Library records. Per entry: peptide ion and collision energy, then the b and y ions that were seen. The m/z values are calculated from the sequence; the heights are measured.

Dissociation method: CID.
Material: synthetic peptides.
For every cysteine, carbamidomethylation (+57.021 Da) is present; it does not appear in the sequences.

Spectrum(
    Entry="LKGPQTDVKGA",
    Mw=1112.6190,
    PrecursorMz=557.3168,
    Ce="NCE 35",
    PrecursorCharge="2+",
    x=[242.186, 275.171, 299.208, 313.187, 359.690, 374.240, 396.261, 408.217, 420.235, 436.727, 484.282, 489.267, 500.775, 512.793, 524.319, 590.314, 625.367, 718.373, 740.394, 815.426, 839.462, 872.447, 967.557],
    height=[0.24, 0.13, 0.03, 0.01, 0.01, 0.50, 0.02, 0.01, 0.02, 0.07, 0.37, 0.12, 0.19, 0.60, 0.15, 0.09, 0.08, 0.02, 0.75, 0.12, 0.56, 1.00, 0.06],
    assignment=["b(2)", "y(3)", "b(3)", "b(6)++", "y(7)++", "y(4)", "b(4)", "y(8)++", "b(8)++", "y(9)++", "b(9)++", "y(5)", "y(10)++", "b(10)++", "b(5)", "y(6)", "b(6)", "y(7)", "b(7)", "y(8)", "b(8)", "y(9)", "b(9)"]
)

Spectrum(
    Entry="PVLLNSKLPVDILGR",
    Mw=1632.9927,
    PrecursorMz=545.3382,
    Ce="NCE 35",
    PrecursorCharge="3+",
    x=[173.116, 175.119, 197.128, 232.140, 310.213, 345.224, 376.737, 385.232, 423.297, 433.279, 441.774, 458.309, 481.805, 505.821, 531.340, 537.340, 549.338, 573.336, 588.853, 606.359, 624.372, 645.395, 662.901, 672.404, 701.937, 719.443, 752.466, 769.457, 865.551, 882.541, 962.603, 1010.636, 1061.672, 1097.668, 1176.699, 1211.711],
    height=[0.01, 0.01, 0.10, 0.02, 0.07, 0.03, 0.01, 0.24, 0.04, 0.08, 0.07, 0.06, 0.02, 0.02, 0.03, 0.02, 0.01, 0.14, 0.07, 0.26, 0.01, 0.01, 0.31, 0.03, 0.01, 1.00, 0.07, 0.41, 0.10, 0.05, 0.01, 0.01, 0.01, 0.01, 0.01, 0.01],
    assignment=["y(3)++", "y(1)", "b(2)", "y(2)", "b(3)", "y(3)", "b(7)++", "y(7)++", "b(4)", "b(8)++", "y(8)++", "y(4)", "b(9)++", "y(9)++", "b(10)++", "b(5)", "y(10)++", "y(5)", "b(11)++", "y(11)++", "b(6)", "b(12)++", "y(12)++", "y(6)", "b(13)++", "y(13)++", "b(7)", "y(7)", "b(8)", "y(8)", "b(9)", "y(9)", "b(10)", "y(10)", "b(11)", "y(11)"]
)

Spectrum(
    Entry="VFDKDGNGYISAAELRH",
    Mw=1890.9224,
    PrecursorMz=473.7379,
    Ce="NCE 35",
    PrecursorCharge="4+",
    x=[156.077, 209.119, 213.135, 247.144, 277.656, 299.503, 312.178, 313.174, 348.693, 353.858, 362.171, 372.865, 388.682, 392.209, 417.193, 425.262, 448.751, 468.229, 490.266, 498.725, 510.927, 530.283, 549.269, 554.305, 555.267, 558.793, 598.292, 598.783, 605.293, 615.815, 625.342, 644.326, 662.314, 696.379, 701.839, 734.341, 765.887, 776.357, 783.411, 823.400, 833.379, 896.495, 996.442, 1109.526, 1196.558],
    height=[0.03, 0.01, 0.01, 0.05, 0.01, 0.01, 0.01, 0.02, 0.01, 0.01, 0.01, 0.01, 0.01, 0.07, 0.01, 0.03, 0.09, 0.01, 0.02, 0.03, 0.03, 0.02, 1.00, 0.06, 0.02, 0.05, 0.74, 0.74, 0.01, 0.01, 0.04, 0.03, 0.01, 0.01, 0.03, 0.01, 0.01, 0.01, 0.02, 0.01, 0.01, 0.01, 0.01, 0.01, 0.01],
    assignment=["y(1)", "y(5)+++", "y(3)++", "b(2)", "y(4)++", "y(8)+++", "y(2)", "y(5)++", "y(6)++", "y(9)+++", "b(3)", "y(10)+++", "b(7)++", "y(7)++", "b(8)++", "y(3)", "y(8)++", "y(13)+++", "b(4)", "b(9)++", "y(14)+++", "y(9)++", "y(15)+++", "y(4)", "b(10)++", "y(10)++", "y(16)+++", "b(11)++", "b(5)", "y(11)++", "y(5)", "y(12)++", "b(6)", "y(6)", "y(13)++", "b(14)++", "y(14)++", "b(7)", "y(7)", "y(15)++", "b(8)", "y(8)", "b(9)", "b(10)", "b(11)"]
)

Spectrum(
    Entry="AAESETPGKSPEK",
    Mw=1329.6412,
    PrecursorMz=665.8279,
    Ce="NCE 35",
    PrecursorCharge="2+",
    x=[272.124, 276.155, 323.182, 359.156, 373.208, 422.232, 436.211, 460.240, 479.727, 486.753, 488.199, 528.254, 530.269, 588.335, 589.246, 592.775, 594.791, 630.309, 645.357, 686.299, 742.409, 743.321, 843.457, 871.416, 958.448, 972.500, 1055.500, 1059.532, 1184.543, 1188.574],
    height=[0.04, 0.01, 0.01, 0.03, 0.14, 0.04, 0.01, 0.31, 0.01, 0.01, 0.06, 0.01, 0.27, 0.07, 0.17, 0.01, 0.33, 0.10, 0.07, 0.01, 1.00, 0.31, 0.52, 0.06, 0.14, 0.14, 0.01, 0.20, 0.12, 0.04],
    assignment=["b(3)", "y(2)", "y(6)++", "b(4)", "y(3)", "y(8)++", "b(9)++", "y(4)", "b(10)++", "y(9)++", "b(5)", "b(11)++", "y(10)++", "y(5)", "b(6)", "b(12)++", "y(11)++", "y(12)++", "y(6)", "b(7)", "y(7)", "b(8)", "y(8)", "b(9)", "b(10)", "y(9)", "b(11)", "y(10)", "b(12)", "y(11)"]
)

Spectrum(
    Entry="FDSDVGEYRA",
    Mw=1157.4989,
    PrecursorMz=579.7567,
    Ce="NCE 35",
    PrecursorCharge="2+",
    x=[246.156, 263.103, 298.145, 347.680, 350.135, 405.193, 409.219, 448.709, 465.162, 506.223, 535.233, 538.262, 564.230, 595.283, 621.251, 694.352, 750.294, 809.379, 896.411, 913.357, 1011.438, 1069.458],
    height=[0.04, 0.17, 0.01, 0.01, 0.05, 0.01, 0.25, 0.04, 0.13, 0.02, 0.31, 0.09, 0.36, 1.00, 0.03, 0.21, 0.08, 0.09, 0.37, 0.03, 0.03, 0.01],
    assignment=["y(2)", "b(2)", "y(5)++", "y(6)++", "b(3)", "y(7)++", "y(3)", "y(8)++", "b(4)", "y(9)++", "b(9)++", "y(4)", "b(5)", "y(5)", "b(6)", "y(6)", "b(7)", "y(7)", "y(8)", "b(8)", "y(9)", "b(9)"]
)

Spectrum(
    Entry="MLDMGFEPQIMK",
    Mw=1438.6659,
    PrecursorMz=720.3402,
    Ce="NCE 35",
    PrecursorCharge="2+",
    x=[245.132, 278.153, 360.159, 373.199, 391.237, 475.244, 491.199, 519.296, 540.764, 548.221, 598.278, 616.349, 654.820, 695.289, 745.391, 824.332, 892.460, 921.384, 949.481, 1049.443, 1080.522, 1162.527, 1195.549, 1293.568, 1308.633],
    height=[0.09, 0.11, 0.45, 0.01, 0.06, 0.01, 0.11, 0.03, 0.03, 0.16, 0.11, 0.82, 0.13, 0.26, 0.47, 0.47, 0.43, 0.02, 1.00, 0.07, 0.30, 0.24, 0.57, 0.15, 0.02],
    assignment=["b(2)", "y(2)", "b(3)", "y(6)++", "y(3)", "y(8)++", "b(4)", "y(4)", "y(9)++", "b(5)", "y(10)++", "y(5)", "y(11)++", "b(6)", "y(6)", "b(7)", "y(7)", "b(8)", "y(8)", "b(9)", "y(9)", "b(10)", "y(10)", "b(11)", "y(11)"]
)

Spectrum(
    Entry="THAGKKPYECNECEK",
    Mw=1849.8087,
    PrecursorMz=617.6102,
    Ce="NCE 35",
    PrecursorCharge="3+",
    x=[239.114, 248.137, 276.155, 283.118, 310.151, 312.185, 367.172, 436.186, 442.243, 484.676, 495.267, 506.764, 565.229, 566.208, 623.362, 678.782, 679.272, 708.322, 720.415, 771.340, 788.338, 806.858, 839.302, 852.859, 875.388, 883.478, 968.345, 1131.408, 1228.461, 1356.556],
    height=[0.22, 0.01, 0.01, 0.01, 0.05, 0.01, 0.02, 0.04, 0.01, 0.01, 0.02, 0.02, 0.01, 0.03, 0.01, 0.09, 0.09, 0.05, 0.01, 0.20, 0.09, 1.00, 0.08, 0.12, 0.02, 0.01, 0.02, 0.01, 0.06, 0.01],
    assignment=["b(2)", "b(5)++", "y(2)", "y(4)++", "b(3)", "b(6)++", "b(4)", "y(3)", "b(8)++", "y(7)++", "b(5)", "b(9)++", "y(4)", "y(8)++", "b(6)", "y(10)++", "y(5)", "b(12)++", "b(7)", "y(12)++", "b(13)++", "y(13)++", "y(6)", "b(14)++", "y(14)++", "b(8)", "y(7)", "y(8)", "y(9)", "y(10)"]
)